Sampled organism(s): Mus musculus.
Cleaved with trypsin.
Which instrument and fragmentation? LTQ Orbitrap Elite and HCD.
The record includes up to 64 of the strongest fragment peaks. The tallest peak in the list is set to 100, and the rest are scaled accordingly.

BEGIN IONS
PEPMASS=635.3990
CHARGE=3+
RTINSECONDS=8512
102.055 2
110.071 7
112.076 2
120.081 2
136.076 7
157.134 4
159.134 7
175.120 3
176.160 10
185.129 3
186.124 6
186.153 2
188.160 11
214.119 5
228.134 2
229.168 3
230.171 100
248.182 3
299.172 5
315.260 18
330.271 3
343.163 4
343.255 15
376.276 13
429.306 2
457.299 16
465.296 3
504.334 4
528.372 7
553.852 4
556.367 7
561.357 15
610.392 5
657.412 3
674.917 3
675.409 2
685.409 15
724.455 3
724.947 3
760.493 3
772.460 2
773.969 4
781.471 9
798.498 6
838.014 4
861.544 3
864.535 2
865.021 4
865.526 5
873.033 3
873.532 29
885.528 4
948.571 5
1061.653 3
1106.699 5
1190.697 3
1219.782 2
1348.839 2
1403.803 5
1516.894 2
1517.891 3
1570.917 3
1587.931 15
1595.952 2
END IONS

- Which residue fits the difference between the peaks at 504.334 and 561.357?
  The step is 57.023; glycine (G) has residue mass 57.021 and matches it.

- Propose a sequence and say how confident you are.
  [+229.1629]-INVELSTK[+229.1629]GQK[+229.1629]
Posterior probability: 99%
Could also be: n/a

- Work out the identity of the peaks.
  102.055: E immonium, 230.171: cleaved tag, 315.260: a1, 343.163: internal-NVE, 343.255: b1, 376.276: y1, 429.306: a2, 457.299: b2, 504.334: y2, 528.372: a3, 553.852: y6++, 556.367: b3, 561.357: y3, 610.392: y7++, 657.412: a4, 674.917: y8++, 685.409: b4, 724.455: y9++, 772.460: y10-H2O++, 781.471: y10++, 798.498: b5, 885.528: b6, 1106.699: y6, 1219.782: y7, 1348.839: y8